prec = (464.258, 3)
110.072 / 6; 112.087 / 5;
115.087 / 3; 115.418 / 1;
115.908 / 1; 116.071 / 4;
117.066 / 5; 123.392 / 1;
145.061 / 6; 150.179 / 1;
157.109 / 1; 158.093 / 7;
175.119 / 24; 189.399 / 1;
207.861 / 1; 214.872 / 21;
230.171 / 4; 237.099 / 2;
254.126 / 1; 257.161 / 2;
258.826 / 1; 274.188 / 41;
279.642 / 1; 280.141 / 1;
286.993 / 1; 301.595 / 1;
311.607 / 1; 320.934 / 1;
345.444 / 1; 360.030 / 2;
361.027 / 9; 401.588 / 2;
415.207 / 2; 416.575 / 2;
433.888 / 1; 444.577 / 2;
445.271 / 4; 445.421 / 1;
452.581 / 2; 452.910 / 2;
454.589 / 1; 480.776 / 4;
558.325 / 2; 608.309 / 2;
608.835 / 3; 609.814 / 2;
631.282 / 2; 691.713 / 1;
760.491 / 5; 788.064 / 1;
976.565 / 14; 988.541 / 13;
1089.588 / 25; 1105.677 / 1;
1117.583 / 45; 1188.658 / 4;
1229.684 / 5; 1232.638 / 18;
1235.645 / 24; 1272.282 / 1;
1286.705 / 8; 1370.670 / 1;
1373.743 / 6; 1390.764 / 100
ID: SGNRSEK[TMT6plex]EVR (0.99)
PTMs: a TMT 6/10/11-plex tag on K7 | Elemental formula: C53[13C]4H100N19[15N]O20 | Bond coverage: 7 of 9 | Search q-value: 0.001 | Protein's organism: Homo sapiens | Neutral mass: 1389.752 Da | Order not shown by the fragments: S1-G2, N3-R4
Fragment assignments:
ion	m/z
y1	175.119
y2	274.188
y4	760.491
y5++	445.271
y6	976.565
b2	145.061
b4	415.207
b6	631.282
b7	988.541
b8	1117.583
b9++	608.835
y1-H2O	157.109
y1-NH3	158.093
y2-NH3	257.161
y7-NH3++	558.325
y8-NH3	1229.684
y9-NH3	1286.705
a2	117.066
a8	1089.588
p	1390.764
imm(R-NH3)	112.087
tag ion	230.171

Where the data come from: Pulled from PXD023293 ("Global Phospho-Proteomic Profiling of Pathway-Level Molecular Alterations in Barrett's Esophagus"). Organism: Homo sapiens. Sample conditions: material: esophageal biopsy; multiplexed: Barrett's esophagus, paired adjacent normal and non-Barrett's control biopsies. The proteins were cleaved with trypsin. Instrument for these spectra: Q Exactive HF-X. These are deconvoluted peaks, so an ion of higher charge, the precursor included, can appear at its 1+ m/z.